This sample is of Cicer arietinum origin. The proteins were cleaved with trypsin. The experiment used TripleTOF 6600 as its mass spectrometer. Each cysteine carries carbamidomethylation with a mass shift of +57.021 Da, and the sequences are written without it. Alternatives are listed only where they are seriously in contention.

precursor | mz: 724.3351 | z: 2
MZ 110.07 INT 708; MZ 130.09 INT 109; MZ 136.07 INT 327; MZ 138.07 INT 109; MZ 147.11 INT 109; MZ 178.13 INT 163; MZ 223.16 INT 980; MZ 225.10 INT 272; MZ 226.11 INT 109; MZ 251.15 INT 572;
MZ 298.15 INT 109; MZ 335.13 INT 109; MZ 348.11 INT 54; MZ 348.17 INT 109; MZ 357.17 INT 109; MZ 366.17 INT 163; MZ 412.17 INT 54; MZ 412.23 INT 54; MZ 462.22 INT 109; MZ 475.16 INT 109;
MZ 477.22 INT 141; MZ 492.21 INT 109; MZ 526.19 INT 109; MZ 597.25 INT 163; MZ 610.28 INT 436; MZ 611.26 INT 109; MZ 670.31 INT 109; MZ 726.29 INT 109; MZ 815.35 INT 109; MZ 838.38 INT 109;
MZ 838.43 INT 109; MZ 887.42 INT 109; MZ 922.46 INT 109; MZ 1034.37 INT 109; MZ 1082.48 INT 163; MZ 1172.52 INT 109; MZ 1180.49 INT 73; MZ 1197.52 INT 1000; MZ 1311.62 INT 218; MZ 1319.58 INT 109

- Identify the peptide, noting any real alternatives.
  1. HIDCAQIYGNEK, firm, 99%

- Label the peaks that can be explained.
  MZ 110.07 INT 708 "Imm-H"; MZ 130.09 INT 109 "?"; MZ 136.07 INT 327 "Imm-Y"; MZ 138.07 INT 109 "?"; MZ 147.11 INT 109 "?"; MZ 178.13 INT 163 "?"; MZ 223.16 INT 980 "a2"; MZ 225.10 INT 272 "?"; MZ 226.11 INT 109 "?"; MZ 251.15 INT 572 "b2";
MZ 298.15 INT 109 "?"; MZ 335.13 INT 109 "?"; MZ 348.11 INT 54 "?"; MZ 348.17 INT 109 "b3-H2O"; MZ 357.17 INT 109 "?"; MZ 366.17 INT 163 "b3"; MZ 412.17 INT 54 "?"; MZ 412.23 INT 54 "?"; MZ 462.22 INT 109 "?"; MZ 475.16 INT 109 "int. DCAQ";
MZ 477.22 INT 141 "?"; MZ 492.21 INT 109 "?"; MZ 526.19 INT 109 "?"; MZ 597.25 INT 163 "b5"; MZ 610.28 INT 436 "y5"; MZ 611.26 INT 109 "?"; MZ 670.31 INT 109 "?"; MZ 726.29 INT 109 "?"; MZ 815.35 INT 109 "?"; MZ 838.38 INT 109 "b7";
MZ 838.43 INT 109 "?"; MZ 887.42 INT 109 "?"; MZ 922.46 INT 109 "y8"; MZ 1034.37 INT 109 "?"; MZ 1082.48 INT 163 "y9"; MZ 1172.52 INT 109 "b10"; MZ 1180.49 INT 73 "y10-NH3"; MZ 1197.52 INT 1000 "y10"; MZ 1311.62 INT 218 "?"; MZ 1319.58 INT 109 "?"

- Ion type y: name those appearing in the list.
  y5, y8, y9 and y10.